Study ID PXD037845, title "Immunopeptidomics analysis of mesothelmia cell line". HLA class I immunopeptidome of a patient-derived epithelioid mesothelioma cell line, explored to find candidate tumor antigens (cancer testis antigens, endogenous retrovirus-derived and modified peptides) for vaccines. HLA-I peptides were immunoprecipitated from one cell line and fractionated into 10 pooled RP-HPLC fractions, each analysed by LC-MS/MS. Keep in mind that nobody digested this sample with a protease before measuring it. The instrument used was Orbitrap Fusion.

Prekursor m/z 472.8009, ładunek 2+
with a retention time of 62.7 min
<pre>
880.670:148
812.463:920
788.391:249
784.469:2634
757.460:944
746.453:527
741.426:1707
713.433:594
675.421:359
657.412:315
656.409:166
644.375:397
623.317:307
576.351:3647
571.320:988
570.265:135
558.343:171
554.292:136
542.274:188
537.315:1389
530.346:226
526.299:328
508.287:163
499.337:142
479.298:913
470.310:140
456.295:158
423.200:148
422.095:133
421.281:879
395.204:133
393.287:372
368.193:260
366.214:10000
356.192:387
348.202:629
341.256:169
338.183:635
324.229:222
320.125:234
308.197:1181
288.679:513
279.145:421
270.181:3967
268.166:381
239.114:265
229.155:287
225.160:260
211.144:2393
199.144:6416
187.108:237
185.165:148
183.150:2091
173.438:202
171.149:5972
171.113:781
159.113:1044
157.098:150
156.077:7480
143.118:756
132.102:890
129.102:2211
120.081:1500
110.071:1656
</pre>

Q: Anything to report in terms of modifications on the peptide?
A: The answer is no.

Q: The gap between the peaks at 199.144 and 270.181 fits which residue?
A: For a gap of 71.037, the match is alanine (A), with residue mass 71.037.

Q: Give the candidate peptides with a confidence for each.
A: VVAVPLPLH - near certain

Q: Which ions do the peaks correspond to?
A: y1 (156.077), y3 (366.214), y4 (479.298), y5 (576.351), y5^2 (288.679), y6 (675.421), y7 (746.453), b2 (199.144), b3 (270.181), y3-H2O (348.202), a2 (171.149), int(VA-CO) (143.118), int(VA) (171.113), int(PL-CO) (183.150), int(PL) (211.144), int(AVP) (268.166), int(PLP) (308.197), int(LPL) (324.229), int(PLPL) (421.281), immonium H (110.071)
Probably co-isolated: SVIRDIGAI, 2+, precursor 472.28. Ions: y1 (132.102), b2 (187.108), b4 (456.295), b5 (571.320), y6 (644.375), b7 (741.426), y7 (757.460), b8 (812.463)